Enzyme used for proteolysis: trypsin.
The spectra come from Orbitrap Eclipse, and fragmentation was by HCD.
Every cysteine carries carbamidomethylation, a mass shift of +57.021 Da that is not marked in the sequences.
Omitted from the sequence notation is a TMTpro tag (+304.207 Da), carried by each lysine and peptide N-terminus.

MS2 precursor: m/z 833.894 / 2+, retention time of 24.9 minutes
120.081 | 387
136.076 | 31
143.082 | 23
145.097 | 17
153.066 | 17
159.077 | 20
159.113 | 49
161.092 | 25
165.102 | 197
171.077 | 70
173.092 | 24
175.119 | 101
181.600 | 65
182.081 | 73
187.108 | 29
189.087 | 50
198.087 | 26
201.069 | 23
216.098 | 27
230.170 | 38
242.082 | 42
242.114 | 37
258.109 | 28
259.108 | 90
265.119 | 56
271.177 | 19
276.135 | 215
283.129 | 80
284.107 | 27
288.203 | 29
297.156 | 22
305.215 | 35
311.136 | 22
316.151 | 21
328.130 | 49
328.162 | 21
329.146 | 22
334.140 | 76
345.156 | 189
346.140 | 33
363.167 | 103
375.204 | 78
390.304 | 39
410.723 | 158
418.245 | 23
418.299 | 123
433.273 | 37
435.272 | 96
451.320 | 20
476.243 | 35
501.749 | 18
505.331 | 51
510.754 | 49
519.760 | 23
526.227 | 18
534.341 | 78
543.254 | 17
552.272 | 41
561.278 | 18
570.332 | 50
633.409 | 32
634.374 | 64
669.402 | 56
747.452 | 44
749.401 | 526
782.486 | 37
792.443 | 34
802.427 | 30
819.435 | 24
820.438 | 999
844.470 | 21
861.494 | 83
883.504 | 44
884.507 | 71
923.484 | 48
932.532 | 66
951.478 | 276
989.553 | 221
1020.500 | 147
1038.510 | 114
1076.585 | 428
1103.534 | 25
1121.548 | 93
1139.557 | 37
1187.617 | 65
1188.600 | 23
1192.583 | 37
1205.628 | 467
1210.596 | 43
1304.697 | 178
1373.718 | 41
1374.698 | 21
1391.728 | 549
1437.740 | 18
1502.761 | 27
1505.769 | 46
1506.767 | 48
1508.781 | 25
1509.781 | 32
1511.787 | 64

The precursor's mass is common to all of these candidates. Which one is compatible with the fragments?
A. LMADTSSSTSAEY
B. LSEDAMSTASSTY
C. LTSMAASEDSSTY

Answer: B

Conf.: 99%
Peaks accounted for:
m/z 820.438: b5
m/z 749.401: b4
m/z 951.478: b6
m/z 1020.500: b7-H2O
m/z 418.299: b1
m/z 1038.510: b7
m/z 1121.548: b8-H2O
m/z 283.129: y2
m/z 182.081: y1
m/z 634.374: b3
m/z 265.119: y2-H2O
m/z 505.331: b2
m/z 923.484: a6
m/z 1210.596: b9
m/z 390.304: a1
m/z 1192.583: b9-H2O
m/z 1139.557: b8
m/z 305.215: cleaved tag
m/z 792.443: a5
m/z 136.076: imm Y
m/z 802.427: b5-H2O